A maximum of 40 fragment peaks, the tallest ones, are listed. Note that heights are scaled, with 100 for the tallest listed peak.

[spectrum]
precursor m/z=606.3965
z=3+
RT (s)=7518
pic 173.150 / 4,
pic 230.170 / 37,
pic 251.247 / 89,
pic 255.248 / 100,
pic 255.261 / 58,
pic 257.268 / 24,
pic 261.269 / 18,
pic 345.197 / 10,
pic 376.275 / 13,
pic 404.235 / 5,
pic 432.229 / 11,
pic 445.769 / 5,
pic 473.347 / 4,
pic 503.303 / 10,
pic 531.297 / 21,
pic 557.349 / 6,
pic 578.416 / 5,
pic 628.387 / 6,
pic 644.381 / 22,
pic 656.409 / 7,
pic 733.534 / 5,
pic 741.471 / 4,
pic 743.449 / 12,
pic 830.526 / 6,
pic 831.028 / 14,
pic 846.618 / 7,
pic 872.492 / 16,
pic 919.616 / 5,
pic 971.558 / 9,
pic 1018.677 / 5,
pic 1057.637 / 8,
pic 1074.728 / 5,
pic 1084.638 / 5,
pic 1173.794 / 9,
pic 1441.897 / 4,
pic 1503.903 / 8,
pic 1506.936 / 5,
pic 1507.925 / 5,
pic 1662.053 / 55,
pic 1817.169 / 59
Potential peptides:
  [TMT6plex]-DSVIVEVLK[TMT6plex]K[TMT6plex]: very high
Modifications: a TMT 6/10/11-plex tag on the N-terminus, a TMT 6/10/11-plex tag on K9 and a TMT 6/10/11-plex tag on K10 | Elemental formula: C75[13C]12H152N15[15N]3O22 | Monoisotopic mass: 1816.1642 Da | Explained intensity: 38% | Protein match: Fatty-acid amide hydrolase 1 (A0A3Q2CBK4) | Taxon: Cyprinodon variegatus | Observed mass: 1816.168 Da | Residues the ladder does not order: none
Assigned peaks:
precursor	1817.169
tag ion	230.170
b4	644.381
b3	531.297
b6	872.492
y1	376.275
b5	743.449
b2	432.229
a3	503.303
b1	345.197
y6	1173.794
b7	971.558
y3	846.618
b8	1084.638
y5	1074.728
y2	733.534
a2	404.235
b9	1441.897
y4²⁺	473.347

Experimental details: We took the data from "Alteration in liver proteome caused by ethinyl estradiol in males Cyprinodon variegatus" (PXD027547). Species: Cyprinodon variegatus. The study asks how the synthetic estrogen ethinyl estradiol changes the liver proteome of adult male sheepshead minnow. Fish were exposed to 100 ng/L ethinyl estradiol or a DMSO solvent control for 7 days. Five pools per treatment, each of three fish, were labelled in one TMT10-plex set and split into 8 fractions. Recorded for this sample: run type: fraction series; material: liver; sex: male; TMT mix: 5 ethinyl estradiol 100 ng/L pools and 5 solvent control (DMSO) pools; time: 7 days exposure. Protease: trypsin. MS used: LTQ Orbitrap Elite.